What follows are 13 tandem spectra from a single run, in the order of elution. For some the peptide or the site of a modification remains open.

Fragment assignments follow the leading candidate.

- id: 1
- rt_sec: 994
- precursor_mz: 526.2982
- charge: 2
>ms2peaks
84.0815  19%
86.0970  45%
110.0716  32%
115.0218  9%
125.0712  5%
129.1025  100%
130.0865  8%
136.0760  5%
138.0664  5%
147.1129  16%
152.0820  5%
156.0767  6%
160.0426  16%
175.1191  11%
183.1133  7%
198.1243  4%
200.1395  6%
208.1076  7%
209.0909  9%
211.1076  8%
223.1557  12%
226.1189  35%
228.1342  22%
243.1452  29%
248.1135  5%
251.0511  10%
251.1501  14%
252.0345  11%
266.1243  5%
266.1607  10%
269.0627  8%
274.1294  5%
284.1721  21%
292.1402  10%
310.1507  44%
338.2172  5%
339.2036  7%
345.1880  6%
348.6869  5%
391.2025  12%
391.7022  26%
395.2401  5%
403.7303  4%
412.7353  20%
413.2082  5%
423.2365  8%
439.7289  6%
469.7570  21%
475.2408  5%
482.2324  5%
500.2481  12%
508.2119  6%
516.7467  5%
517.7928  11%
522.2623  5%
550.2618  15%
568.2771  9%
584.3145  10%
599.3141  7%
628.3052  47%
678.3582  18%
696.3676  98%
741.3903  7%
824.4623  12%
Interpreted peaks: [(147.11, "y1"), (284.17, "y2"), (500.25, "y4"), (599.31, "y5"), (696.37, "y6"), (348.69, "y6^2"), (824.46, "y7"), (412.74, "y7^2"), (469.76, "y8^2"), (228.13, "b2"), (129.10, "y1-18"), (130.09, "y1-17"), (266.16, "y2-18"), (482.23, "y4-18"), (678.36, "y6-18"), (403.73, "y7-18^2"), (211.11, "b2-17"), (338.22, "b3-18"), (339.20, "b3-17"), (200.14, "a2"), (243.15, "int. NK"), (550.26, "int. PVSEH"), (84.08, "immonium K-17"), (86.10, "immonium L/I"), (110.07, "immonium H")]
Candidates, best first: {"INKPVSEHK": "99%"}
Chemical formula: C46H78N14O14; Precursor error: -0.3 ppm

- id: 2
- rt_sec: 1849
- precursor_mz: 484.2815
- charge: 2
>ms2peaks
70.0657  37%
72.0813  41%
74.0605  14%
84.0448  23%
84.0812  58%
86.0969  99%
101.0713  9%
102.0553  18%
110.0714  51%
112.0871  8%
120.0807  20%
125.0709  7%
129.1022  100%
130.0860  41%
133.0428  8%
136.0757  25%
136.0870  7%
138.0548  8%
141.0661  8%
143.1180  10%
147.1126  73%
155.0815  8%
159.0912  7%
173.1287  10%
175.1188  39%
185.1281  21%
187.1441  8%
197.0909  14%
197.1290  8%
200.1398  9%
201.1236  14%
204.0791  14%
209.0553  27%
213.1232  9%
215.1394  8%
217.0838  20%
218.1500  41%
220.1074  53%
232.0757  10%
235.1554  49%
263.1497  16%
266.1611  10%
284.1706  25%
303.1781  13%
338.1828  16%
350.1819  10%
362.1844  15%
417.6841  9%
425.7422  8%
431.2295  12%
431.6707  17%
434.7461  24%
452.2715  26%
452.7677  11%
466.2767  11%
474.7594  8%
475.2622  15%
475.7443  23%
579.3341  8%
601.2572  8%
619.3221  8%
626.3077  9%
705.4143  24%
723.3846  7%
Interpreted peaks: [(147.11, "y1"), (218.15, "y2"), (705.41, "y7"), (263.15, "b2"), (350.18, "b3"), (129.10, "y1-18"), (130.09, "y1-17"), (200.14, "y2-18"), (201.12, "y2-17"), (619.32, "b6-18"), (235.16, "a2"), (72.08, "immonium V"), (74.06, "immonium T"), (84.08, "immonium K-17"), (86.10, "immonium L/I"), (110.07, "immonium H")]
Candidates, best first: {"(+26)-VHSVSTLAK": "60%"}

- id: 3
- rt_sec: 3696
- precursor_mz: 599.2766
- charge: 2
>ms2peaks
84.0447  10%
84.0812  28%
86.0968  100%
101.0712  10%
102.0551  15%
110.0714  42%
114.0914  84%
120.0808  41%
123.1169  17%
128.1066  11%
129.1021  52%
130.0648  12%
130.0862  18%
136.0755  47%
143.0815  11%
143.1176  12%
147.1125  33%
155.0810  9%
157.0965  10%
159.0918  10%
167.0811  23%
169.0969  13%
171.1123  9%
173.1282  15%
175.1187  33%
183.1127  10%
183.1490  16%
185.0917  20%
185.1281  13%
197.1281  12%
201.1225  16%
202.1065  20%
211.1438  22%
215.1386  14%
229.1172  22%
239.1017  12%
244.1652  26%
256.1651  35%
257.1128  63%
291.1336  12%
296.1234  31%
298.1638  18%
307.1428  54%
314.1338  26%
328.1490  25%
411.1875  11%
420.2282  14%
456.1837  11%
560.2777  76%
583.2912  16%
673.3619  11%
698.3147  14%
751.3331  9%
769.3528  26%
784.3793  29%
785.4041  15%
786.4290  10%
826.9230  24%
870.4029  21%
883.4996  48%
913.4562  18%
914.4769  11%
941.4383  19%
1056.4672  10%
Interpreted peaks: [(147.11, "y1"), (307.14, "y2"), (420.23, "y3"), (583.29, "y4"), (698.31, "y5"), (769.35, "y6"), (870.40, "y7"), (941.44, "y8"), (1056.47, "y9"), (257.11, "b2"), (328.15, "b3"), (129.10, "y1-18"), (130.09, "y1-17"), (239.10, "b2-18"), (411.19, "b4-18"), (114.09, "a1"), (229.12, "a2"), (84.08, "immonium K-17"), (86.10, "immonium L/I"), (136.08, "immonium Y")]
Candidates, best first: {"(ac)-VDATADYIC(cam)K": "85%"}
Chemical formula: C51H80N12O19S; Precursor error: +0.3 ppm

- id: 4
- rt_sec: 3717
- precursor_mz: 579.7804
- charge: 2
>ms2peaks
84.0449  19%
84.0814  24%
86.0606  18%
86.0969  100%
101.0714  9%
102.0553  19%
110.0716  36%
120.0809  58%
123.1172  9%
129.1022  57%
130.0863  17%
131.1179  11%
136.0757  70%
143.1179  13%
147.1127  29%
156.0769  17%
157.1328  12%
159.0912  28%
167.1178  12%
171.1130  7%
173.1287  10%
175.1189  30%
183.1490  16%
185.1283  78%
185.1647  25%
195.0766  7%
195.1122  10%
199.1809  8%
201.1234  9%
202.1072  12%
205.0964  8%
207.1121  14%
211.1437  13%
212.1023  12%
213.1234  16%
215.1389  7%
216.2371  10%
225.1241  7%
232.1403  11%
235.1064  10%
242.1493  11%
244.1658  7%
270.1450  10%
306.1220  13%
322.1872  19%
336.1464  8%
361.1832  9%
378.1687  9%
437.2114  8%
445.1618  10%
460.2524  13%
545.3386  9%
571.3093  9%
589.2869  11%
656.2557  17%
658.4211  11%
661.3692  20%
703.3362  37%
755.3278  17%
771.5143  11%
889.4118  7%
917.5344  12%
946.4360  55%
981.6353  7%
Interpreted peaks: [(175.12, "y1"), (232.14, "y2"), (361.18, "y3"), (460.25, "y4"), (703.34, "y6"), (889.41, "y7"), (946.44, "y8"), (213.12, "b2"), (270.15, "b3"), (195.11, "b2-18"), (86.06, "a1"), (185.13, "a2"), (242.15, "a3"), (84.04, "immonium E-18"), (102.06, "immonium E"), (159.09, "immonium W")]
Candidates, best first: {"(ac)-AVGWNEVEGR": "75%"}

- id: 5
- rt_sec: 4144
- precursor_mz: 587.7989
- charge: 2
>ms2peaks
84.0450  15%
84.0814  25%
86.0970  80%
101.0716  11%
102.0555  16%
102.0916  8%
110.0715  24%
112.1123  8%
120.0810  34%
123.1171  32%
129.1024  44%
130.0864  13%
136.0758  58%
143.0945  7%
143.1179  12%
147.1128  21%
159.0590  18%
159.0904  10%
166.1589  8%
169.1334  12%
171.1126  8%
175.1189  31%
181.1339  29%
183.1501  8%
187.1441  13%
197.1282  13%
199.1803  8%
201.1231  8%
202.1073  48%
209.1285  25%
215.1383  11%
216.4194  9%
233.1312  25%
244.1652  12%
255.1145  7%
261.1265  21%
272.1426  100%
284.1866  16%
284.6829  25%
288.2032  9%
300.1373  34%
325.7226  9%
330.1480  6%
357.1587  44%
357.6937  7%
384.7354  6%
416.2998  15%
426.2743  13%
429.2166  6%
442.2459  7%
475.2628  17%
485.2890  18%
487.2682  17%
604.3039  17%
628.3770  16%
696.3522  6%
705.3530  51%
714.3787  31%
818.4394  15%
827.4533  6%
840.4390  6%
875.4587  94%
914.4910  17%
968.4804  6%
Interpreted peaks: [(175.12, "y1"), (475.26, "y4"), (604.30, "y5"), (705.35, "y6"), (818.44, "y7"), (875.46, "y8"), (300.14, "b2"), (357.16, "b3"), (159.06, "a1"), (272.14, "a2"), (84.05, "immonium E-18"), (86.10, "immonium L/I"), (101.07, "immonium Q"), (102.06, "immonium E")]
Candidates, best first: {"(+26)-C(cam)LGLTEAQTR": "85%"}
Precursor error: +1.7 ppm

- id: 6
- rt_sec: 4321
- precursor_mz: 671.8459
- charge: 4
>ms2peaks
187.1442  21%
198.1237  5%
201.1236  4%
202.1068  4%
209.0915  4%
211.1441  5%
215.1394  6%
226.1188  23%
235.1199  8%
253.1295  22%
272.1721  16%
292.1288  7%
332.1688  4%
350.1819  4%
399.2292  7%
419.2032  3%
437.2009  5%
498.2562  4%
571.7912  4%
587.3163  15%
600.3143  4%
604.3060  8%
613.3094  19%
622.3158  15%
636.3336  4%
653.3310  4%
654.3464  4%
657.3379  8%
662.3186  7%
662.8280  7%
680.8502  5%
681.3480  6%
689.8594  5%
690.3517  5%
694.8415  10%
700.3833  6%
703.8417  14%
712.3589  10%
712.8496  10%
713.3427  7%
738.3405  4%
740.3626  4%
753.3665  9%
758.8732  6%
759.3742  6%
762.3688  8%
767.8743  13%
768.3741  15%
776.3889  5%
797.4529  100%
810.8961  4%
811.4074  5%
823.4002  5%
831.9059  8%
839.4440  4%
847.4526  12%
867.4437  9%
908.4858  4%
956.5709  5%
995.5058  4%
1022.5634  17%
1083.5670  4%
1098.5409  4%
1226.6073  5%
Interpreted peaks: [(272.17, "y2"), (587.32, "y5"), (797.45, "y7"), (399.23, "y7^2"), (1022.56, "y9"), (350.18, "b3"), (768.37, "b7"), (867.44, "b8"), (995.51, "b9"), (498.26, "b9^2"), (571.79, "b10^2"), (622.32, "b11^2"), (703.84, "b12^2"), (767.87, "b13^2"), (831.91, "b14^2"), (908.49, "y8-17"), (332.17, "b3-18"), (419.20, "b4-18"), (613.31, "b6-18"), (1226.61, "b11-17"), (694.84, "b12-18^2"), (758.87, "b13-18^2"), (823.40, "b14-17^2"), (198.12, "int. QP-28"), (201.12, "int. LS"), (211.14, "int. PL"), (226.12, "int. QP"), (235.12, "int. PH"), (292.13, "int. YQ"), (759.37, "b13-18^2 isotope")]
Candidates, best first: {"(ac)-LGHSPPHVQFTYQQPQPLSVEPR": "75%"}

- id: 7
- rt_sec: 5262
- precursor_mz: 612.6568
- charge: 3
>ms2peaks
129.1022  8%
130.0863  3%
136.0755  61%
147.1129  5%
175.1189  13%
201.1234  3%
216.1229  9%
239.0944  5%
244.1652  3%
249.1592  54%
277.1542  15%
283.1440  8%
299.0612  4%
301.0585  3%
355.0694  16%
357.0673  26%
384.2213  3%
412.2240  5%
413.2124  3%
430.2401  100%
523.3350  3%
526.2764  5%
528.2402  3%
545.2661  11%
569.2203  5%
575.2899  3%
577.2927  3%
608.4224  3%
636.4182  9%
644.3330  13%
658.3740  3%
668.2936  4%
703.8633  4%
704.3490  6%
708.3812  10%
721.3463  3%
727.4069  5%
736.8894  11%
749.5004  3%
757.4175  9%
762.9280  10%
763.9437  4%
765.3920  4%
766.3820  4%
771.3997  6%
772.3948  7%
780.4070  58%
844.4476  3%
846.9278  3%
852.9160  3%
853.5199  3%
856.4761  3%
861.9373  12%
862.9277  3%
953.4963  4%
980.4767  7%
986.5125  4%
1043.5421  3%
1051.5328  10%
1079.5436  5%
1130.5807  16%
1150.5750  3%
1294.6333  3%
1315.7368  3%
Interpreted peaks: none
Candidates, best first: not identified

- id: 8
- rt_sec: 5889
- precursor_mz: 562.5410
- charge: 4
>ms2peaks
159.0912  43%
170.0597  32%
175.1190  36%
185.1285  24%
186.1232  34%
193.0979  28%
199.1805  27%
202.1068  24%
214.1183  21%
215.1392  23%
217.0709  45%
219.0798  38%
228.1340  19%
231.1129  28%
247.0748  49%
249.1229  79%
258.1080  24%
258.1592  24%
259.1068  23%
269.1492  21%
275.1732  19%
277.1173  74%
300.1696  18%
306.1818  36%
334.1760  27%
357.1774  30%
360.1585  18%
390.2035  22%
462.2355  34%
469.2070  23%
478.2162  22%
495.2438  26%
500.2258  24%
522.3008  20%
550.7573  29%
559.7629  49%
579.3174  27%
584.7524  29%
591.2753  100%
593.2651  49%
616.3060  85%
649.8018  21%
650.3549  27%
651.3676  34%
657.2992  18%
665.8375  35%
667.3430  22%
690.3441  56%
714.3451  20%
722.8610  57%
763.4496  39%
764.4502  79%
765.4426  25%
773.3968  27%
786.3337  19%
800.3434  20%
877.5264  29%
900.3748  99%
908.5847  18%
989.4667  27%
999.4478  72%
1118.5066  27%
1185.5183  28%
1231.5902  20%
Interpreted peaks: [(579.32, "y4"), (773.40, "y6"), (989.47, "y8"), (495.24, "y8^2"), (1118.51, "y9"), (559.76, "y9^2"), (1231.59, "y10"), (616.31, "y10^2"), (665.84, "y11^2"), (722.86, "y12^2"), (334.18, "b2"), (462.24, "b3"), (591.28, "b4"), (690.34, "b5"), (550.76, "y9-18^2"), (714.35, "y12-17^2"), (193.10, "a1"), (306.18, "a2"), (357.18, "int. QEV")]
Candidates, best first: {"(cam)-YLQEVINVLETDGHFREK": "70%"}

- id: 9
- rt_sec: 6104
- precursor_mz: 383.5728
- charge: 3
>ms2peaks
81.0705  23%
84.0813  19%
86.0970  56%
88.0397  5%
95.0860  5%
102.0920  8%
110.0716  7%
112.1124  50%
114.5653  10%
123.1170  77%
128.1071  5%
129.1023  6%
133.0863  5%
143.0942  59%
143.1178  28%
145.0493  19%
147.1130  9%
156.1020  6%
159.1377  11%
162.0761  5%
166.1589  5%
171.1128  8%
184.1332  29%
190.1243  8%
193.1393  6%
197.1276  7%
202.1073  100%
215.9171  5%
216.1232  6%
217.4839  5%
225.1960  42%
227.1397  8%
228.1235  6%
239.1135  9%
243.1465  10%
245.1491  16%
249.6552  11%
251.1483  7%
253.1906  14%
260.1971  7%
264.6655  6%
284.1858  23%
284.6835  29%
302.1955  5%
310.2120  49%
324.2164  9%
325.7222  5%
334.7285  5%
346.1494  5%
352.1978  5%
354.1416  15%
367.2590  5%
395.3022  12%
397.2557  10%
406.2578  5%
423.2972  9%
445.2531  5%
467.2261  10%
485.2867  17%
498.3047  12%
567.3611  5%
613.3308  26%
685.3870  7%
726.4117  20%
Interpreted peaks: [(147.11, "y1"), (260.20, "y2"), (397.26, "y3"), (498.30, "y4"), (249.66, "y4^2"), (613.33, "y5"), (726.41, "y6"), (253.19, "b2"), (310.21, "b3"), (423.30, "b4"), (129.10, "y1-18"), (112.11, "a1"), (225.20, "a2"), (395.30, "a4"), (352.20, "int. THL"), (354.14, "int. DTH"), (467.23, "int. LDTH"), (84.08, "immonium K-17"), (86.10, "immonium L/I"), (88.04, "immonium D"), (110.07, "immonium H")]
Candidates, best first: {"(+26)-ILGLLDTHLK": "85%"}
Precursor error: +0.1 ppm

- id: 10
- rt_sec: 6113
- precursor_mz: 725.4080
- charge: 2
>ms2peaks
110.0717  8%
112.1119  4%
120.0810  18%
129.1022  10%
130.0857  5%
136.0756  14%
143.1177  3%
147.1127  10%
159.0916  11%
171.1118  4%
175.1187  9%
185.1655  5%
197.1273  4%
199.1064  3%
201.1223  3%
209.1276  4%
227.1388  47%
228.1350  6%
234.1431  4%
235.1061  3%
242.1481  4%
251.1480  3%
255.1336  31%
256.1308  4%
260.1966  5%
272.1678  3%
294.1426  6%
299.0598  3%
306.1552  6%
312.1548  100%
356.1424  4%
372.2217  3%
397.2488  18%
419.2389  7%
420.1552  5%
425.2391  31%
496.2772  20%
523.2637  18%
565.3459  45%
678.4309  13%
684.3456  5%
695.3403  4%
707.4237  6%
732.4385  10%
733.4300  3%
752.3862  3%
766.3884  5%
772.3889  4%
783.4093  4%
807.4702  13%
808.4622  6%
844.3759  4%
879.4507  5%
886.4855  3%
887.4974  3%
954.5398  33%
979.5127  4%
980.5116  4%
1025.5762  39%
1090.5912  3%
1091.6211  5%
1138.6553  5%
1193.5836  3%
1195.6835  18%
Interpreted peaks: [(147.11, "y1"), (260.20, "y2"), (565.35, "y5"), (678.43, "y6"), (807.47, "y7"), (954.54, "y8"), (1025.58, "y9"), (1138.66, "y10"), (1195.68, "y11"), (255.13, "b2"), (312.15, "b3"), (425.24, "b4"), (496.28, "b5"), (772.39, "b7"), (129.10, "y1-18"), (130.09, "y1-17"), (294.14, "b3-18"), (227.14, "a2"), (143.12, "int. LG-28"), (171.11, "int. LG"), (242.15, "int. GLA"), (251.15, "int. HI"), (306.16, "int. PAH"), (419.24, "int. IPAH"), (110.07, "immonium H"), (120.08, "immonium F")]
Candidates, best first: {"(+26)-DLGLAFEIPAHIK": "85%"}
Precursor error: -0.9 ppm

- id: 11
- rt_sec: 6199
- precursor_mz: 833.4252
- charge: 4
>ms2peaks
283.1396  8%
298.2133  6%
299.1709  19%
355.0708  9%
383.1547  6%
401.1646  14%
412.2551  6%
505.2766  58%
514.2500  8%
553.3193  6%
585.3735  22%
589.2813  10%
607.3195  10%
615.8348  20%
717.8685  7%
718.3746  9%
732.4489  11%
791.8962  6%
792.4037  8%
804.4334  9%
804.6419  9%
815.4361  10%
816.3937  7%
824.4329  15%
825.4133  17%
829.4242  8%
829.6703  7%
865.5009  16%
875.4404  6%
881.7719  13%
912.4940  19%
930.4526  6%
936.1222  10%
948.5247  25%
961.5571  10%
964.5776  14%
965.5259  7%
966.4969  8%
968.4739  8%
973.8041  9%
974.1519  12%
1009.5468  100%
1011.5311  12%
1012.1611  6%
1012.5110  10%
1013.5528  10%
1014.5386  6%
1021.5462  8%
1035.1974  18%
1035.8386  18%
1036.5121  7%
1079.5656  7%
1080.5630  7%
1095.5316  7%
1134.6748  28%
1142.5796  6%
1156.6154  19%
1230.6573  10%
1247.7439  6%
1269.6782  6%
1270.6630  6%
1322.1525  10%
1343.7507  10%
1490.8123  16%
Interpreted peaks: [(585.37, "y5"), (732.45, "y6"), (1013.55, "y9"), (1142.58, "y10"), (1270.66, "y11"), (791.90, "y14^2"), (1322.15, "y24^2"), (881.77, "y24^3"), (936.12, "y25^3"), (973.80, "y26^3"), (1035.20, "y28^3"), (299.17, "b3"), (412.26, "b4"), (792.40, "y14^2 isotope")]
Candidates, best first: {"VQALIYPALQALDTNVPSQQEGSHFPVLTR and a calcium ion in place of two protons (+37.947 Da), position not fixed by the fragments": "40%"}

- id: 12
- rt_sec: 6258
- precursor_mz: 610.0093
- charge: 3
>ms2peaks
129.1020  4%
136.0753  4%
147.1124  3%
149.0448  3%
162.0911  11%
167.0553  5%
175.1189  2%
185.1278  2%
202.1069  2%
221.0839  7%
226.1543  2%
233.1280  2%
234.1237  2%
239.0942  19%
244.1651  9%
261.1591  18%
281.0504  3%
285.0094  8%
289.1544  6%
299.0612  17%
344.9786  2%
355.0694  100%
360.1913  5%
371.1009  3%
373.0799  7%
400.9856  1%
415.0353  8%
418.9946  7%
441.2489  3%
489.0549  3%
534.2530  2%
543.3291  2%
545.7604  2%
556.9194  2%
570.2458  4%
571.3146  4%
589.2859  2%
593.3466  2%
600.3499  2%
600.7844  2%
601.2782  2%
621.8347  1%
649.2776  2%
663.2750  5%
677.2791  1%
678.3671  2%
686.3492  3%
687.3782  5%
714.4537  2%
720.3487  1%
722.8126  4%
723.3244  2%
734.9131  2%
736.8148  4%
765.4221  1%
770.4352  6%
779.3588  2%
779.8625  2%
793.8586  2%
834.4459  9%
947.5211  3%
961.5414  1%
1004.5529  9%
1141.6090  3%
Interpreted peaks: [(175.12, "y1"), (543.33, "y5"), (600.35, "y6"), (687.38, "y7"), (834.45, "y8"), (947.52, "y9"), (1004.55, "y10"), (1141.61, "y11"), (621.83, "y12^2"), (678.37, "y13^2"), (734.91, "y14^2"), (770.44, "y15^2"), (289.15, "b2"), (360.19, "b3"), (441.25, "b8^2"), (571.31, "b10^2"), (261.16, "a2"), (136.08, "immonium Y")]
Candidates, best first: {"(+26)-VYAILTHGIFSGPAISR": "85%"}
Precursor error: +1.0 ppm

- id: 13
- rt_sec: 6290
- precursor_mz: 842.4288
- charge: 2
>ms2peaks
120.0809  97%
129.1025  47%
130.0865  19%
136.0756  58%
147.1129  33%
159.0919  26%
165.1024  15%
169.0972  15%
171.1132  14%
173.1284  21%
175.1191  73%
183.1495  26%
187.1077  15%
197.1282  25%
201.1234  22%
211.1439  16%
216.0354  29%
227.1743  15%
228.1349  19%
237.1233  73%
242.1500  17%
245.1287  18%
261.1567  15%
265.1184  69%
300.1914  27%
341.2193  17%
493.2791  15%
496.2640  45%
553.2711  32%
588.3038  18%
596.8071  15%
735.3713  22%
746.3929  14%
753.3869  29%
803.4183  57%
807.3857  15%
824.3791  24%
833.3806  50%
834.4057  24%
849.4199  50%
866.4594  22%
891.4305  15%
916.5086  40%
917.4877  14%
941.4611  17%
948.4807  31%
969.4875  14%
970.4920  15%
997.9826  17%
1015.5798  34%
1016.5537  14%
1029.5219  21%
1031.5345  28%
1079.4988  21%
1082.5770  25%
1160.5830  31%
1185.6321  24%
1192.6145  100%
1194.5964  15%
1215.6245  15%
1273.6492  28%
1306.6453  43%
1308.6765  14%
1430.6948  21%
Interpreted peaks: [(175.12, "y1"), (588.30, "y4"), (735.37, "y5"), (849.42, "y6"), (948.48, "y7"), (1192.61, "y9"), (596.81, "y9^2"), (1306.65, "y10"), (265.12, "b2"), (1079.50, "b9-17"), (237.12, "a2"), (120.08, "immonium F"), (136.08, "immonium Y")]
Candidates, best first: {"TYINPFVNFLD(cam)QR": "70%"}

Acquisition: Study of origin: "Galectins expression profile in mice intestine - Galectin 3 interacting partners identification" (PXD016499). Taxonomy: Mus musculus. Experimental condition: strain: C57BL/6; material: jejunum enterocytes. Enzyme: trypsin. Fragmentation type: HCD.